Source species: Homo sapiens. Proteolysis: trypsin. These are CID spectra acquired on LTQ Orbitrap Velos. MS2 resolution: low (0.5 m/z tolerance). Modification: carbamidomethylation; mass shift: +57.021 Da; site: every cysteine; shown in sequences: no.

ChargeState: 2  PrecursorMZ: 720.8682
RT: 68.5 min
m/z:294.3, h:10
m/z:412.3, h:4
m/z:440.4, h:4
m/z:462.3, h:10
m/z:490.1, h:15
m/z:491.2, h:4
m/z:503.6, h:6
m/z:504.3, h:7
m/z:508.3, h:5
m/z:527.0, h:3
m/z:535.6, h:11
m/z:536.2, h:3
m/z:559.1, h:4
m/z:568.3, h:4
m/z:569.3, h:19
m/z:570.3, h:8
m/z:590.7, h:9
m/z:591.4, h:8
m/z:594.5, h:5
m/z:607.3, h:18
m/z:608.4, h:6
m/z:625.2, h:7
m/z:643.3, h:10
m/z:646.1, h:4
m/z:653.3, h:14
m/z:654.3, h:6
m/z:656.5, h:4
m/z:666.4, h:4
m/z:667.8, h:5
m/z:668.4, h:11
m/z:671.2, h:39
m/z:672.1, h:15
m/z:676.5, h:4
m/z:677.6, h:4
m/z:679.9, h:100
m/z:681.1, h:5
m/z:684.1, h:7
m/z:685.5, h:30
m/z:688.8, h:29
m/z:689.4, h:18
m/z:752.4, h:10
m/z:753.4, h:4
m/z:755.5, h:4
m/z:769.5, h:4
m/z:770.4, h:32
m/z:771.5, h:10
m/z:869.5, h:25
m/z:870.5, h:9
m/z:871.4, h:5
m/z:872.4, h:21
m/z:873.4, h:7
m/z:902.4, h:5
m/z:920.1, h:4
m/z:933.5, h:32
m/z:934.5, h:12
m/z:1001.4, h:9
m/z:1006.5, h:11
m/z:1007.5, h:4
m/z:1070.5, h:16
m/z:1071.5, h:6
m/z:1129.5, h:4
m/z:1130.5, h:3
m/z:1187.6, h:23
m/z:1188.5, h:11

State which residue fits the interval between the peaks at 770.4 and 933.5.
The distance between the peaks is 163.1, which fits the residue mass of tyrosine (Y), 163.1.

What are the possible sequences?
- ELQHYVTM[+15.9949]ELR[+6.0201] | almost certain

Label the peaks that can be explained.
671.2: y_5 or b_5
770.4: y_6
933.5: y_7
1070.5: y_8
490.1: b_4-H2O
653.3: b_5-H2O or y_5-H2O
934.5: y_7 iso1
771.5: y_6 iso1
643.3: a_5
294.3: y_2
752.4: b_6-H2O or y_6-H2O
1001.4: b_8-NH3
570.3: y_4
1071.5: y_8 iso1
871.4: b_7
508.3: b_4
656.5: y_10++
1129.5: b_9-H2O

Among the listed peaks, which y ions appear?
y2, y4, y6, y7, y8 and y10.